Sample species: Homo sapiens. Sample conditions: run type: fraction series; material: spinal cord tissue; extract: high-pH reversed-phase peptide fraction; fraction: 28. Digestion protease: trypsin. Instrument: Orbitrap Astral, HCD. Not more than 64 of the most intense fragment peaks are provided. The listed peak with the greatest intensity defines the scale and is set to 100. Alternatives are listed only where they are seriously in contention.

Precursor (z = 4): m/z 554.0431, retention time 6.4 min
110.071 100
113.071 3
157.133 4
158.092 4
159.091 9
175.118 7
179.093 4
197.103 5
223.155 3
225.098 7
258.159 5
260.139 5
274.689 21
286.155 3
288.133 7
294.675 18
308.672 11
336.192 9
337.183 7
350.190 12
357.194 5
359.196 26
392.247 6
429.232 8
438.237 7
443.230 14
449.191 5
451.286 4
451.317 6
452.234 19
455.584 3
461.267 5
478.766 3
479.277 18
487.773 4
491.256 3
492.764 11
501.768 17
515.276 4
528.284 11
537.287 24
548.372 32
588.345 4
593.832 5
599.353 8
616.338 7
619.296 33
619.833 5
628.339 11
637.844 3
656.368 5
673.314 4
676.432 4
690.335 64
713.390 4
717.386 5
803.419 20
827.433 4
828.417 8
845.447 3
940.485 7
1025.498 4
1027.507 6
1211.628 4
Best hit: [TMTpro]-SSHTWVALSHIAGLC[Carbamidomethyl]NR
Reliability: confident, 99%
Molecular formula: C90[13C]7H154N28[15N]2O27S; Intensity explained: 72%; Protein: Sodium/potassium-transporting ATPase subunit alpha-3 (ATP1A3, P13637); Position in protein: 404-420; Taxon: Homo sapiens; Neutral mass: 2212.143 Da; Residues the ladder does not order: G13-L14, C15-N16
Interpreted peaks: [(110.071, "immonium H"), (690.335, "y6"), (619.296, "y5"), (359.196, "b4^2"), (537.287, "b7^2"), (803.419, "y7"), (452.234, "b5^2"), (479.277, "b2"), (501.768, "b6^2"), (443.230, "b5-18^2"), (350.190, "b4-18^2"), (492.764, "b6-18^2"), (308.672, "b3^2"), (628.339, "b9-18^2"), (528.284, "b7-18^2"), (159.091, "immonium W"), (288.133, "int. TW"), (175.118, "y1"), (225.098, "y3^2"), (616.338, "b3"), (940.485, "y8"), (1027.507, "y9"), (392.247, "b1"), (260.139, "int. TW-28"), (449.191, "y3"), (593.832, "b8^2"), (461.267, "b2-18"), (717.386, "b4"), (258.159, "int. WV-28"), (357.194, "int. WVA"), (158.092, "y1-17"), (673.314, "y6-17"), (588.345, "a3"), (451.286, "a2"), (1211.628, "y11"), (286.155, "int. WV")]